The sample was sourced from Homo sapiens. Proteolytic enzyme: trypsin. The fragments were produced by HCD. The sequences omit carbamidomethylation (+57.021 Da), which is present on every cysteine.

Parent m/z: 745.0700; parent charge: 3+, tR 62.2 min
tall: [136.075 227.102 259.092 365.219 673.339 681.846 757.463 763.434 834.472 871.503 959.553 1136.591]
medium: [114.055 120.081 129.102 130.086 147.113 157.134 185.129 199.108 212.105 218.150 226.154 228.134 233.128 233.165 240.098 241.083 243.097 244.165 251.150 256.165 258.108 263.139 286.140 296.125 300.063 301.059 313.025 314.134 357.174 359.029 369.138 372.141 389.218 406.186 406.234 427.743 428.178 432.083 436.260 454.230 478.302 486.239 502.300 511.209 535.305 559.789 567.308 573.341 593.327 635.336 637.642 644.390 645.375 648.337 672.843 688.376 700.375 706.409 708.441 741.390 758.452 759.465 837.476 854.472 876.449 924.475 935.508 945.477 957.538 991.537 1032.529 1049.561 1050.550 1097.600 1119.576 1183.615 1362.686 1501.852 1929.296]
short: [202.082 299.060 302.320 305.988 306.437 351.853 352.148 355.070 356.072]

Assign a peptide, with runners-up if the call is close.
YPKLAALNPESNTAGLDIFAK (prob. 0.99)

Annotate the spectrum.
F immonium 120.081
y1-18 129.102
y1-17 130.086
Y immonium 136.075
y1 147.113
internal LA-28 157.134
internal LA 185.129
internal PE-28 199.108
internal SN 202.082
internal NP 212.105
y2 218.150
internal PK 226.154
internal PE 227.102
internal LN 228.134
a2 233.128
internal LAA 256.165
internal GLD 286.140
internal PES-18 296.125
internal PES 314.134
internal AGLD 357.174
y3 365.219
b3 389.218
b8-17(2+) 427.743
internal NPES 428.178
b8(2+) 436.260
internal LNPE 454.230
y4 478.302
b4 502.300
y11-18(2+) 559.789
b5 573.341
y5 593.327
y13-18(2+) 672.843
y13-17(2+) 673.339
y13(2+) 681.846
y6 706.409
b7 757.463
y7 763.434
y8 834.472
b8-17 854.472
b8 871.503
y9 935.508
y10-17 1032.529
y10 1049.561
b10 1097.600
y11-17 1119.576
y11 1136.591
y13 1362.686